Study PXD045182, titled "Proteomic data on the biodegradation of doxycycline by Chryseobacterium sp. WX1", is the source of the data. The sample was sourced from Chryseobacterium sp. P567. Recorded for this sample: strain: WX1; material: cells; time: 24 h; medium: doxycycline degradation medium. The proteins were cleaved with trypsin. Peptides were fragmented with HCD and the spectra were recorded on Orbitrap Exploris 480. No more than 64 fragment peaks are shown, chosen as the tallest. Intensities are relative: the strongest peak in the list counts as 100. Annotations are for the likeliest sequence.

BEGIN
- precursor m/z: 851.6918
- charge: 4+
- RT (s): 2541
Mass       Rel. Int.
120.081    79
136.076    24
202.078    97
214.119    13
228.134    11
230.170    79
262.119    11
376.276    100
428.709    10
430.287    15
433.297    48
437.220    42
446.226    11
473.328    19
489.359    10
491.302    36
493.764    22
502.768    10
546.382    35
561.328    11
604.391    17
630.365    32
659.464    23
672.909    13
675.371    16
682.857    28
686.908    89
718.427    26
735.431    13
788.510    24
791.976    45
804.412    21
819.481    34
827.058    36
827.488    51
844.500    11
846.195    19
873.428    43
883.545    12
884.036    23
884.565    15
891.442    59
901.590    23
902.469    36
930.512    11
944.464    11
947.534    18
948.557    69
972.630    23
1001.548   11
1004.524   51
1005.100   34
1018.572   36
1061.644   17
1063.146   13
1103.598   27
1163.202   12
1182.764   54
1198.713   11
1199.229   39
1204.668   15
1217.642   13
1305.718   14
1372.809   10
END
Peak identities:
- 376.276: y1 +K(+229.16)
- 491.302: y2 +D
- 604.391: y3 +L
- 718.427: y4 +N
- 819.481: y5 +T
- 947.534: y6 +Q
- 1018.572: y7 +A
- 1204.668: y9 +SV
- 1305.718: y10 +T
- 430.287: b2 +(+229.16)-VT
- 561.328: b3 +M
- 675.371: b4 +N
- 804.412: b5 +E
- 891.442: b6 +S
- 1004.524: b7 +I
- 1103.598: b8 +V
- 1217.642: b9 +N
- 930.512: y6-NH3
- 1001.548: y7-NH3
- 902.469: y15-H2O++
- 873.428: b6-H2O
- 120.081: imm. F
- 230.170: whole tag
Candidate peptides:
1. (+229.16)-VTMNESIVNFAFDSSNLTSVAQTNLDK(+229.16) | 99%
Modifications: a TMT 6/10/11-plex tag on the N-terminus and a TMT 6/10/11-plex tag on K27
Mass error: -0.1 ppm
Bond coverage: 17 of 26
Source protein: OmpA family protein (EU348_16820, A0A411DQU0)
Position in protein: 106-132
Measured neutral mass: 3402.738 Da